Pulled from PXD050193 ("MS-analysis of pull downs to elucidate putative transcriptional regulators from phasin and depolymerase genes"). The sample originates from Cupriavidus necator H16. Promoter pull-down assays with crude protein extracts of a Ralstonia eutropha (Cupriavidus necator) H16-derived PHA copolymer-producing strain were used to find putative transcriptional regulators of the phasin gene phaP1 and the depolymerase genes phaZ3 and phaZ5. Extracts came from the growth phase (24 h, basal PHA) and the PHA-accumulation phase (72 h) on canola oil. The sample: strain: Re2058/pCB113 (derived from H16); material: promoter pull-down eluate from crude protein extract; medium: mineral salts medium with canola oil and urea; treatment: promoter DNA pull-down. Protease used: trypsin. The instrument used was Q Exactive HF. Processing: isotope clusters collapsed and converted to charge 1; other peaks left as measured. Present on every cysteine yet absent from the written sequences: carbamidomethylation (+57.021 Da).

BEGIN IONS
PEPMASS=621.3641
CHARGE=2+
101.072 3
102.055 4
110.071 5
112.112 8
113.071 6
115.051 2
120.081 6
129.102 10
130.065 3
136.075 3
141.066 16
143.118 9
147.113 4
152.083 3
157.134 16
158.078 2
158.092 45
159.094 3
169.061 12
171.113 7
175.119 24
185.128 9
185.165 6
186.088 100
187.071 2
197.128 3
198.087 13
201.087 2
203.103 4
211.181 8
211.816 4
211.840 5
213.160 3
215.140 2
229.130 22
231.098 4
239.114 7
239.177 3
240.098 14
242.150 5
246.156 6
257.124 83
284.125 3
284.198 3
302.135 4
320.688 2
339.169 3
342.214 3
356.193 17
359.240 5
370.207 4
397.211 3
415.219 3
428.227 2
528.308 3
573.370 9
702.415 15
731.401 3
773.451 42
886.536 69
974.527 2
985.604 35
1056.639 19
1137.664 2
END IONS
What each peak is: 102.06: imm E; 143.12: internal AV-CO; 157.13: internal LA-CO; 158.09: a2+; 159.09: a2+ M+1; 169.06: b2-NH3+; 171.11: internal AV; 175.12: y1+; 185.13: internal LA; 185.17: internal VL-CO; 186.09: b2+; 197.13: internal TL-H2O; 201.09: internal AE; 203.10: internal ET-CO; 213.16: internal VL; 215.14: internal TL; 229.13: a3+; 231.10: internal ET; 239.11: b3-H2O+; 240.10: b3-NH3+; 242.15: internal AAV; 246.16: y2+; 257.12: b3+; 284.13: internal AET-H2O; 284.20: internal AVL; 302.14: internal AET; 339.17: b4-NH3+; 342.21: y3-NH3+; 356.19: b4+; 359.24: y3+; 415.22: internal LAET; 573.37: y5+; 702.42: y6+; 773.45: y7+; 886.54: y8+; 985.60: y9+; 1056.64: y10+
Best hit: NAAVLAETLIAR
Probability: 99%
Elemental formula: C54H96N16O17 | Precursor mass error: -0.2 ppm | Explained intensity: 83% | Backbone bonds with an ion: 9 of 11 | Source protein: Serine hydroxymethyltransferase (glyA, Q0K7W0) | Residues: 292-303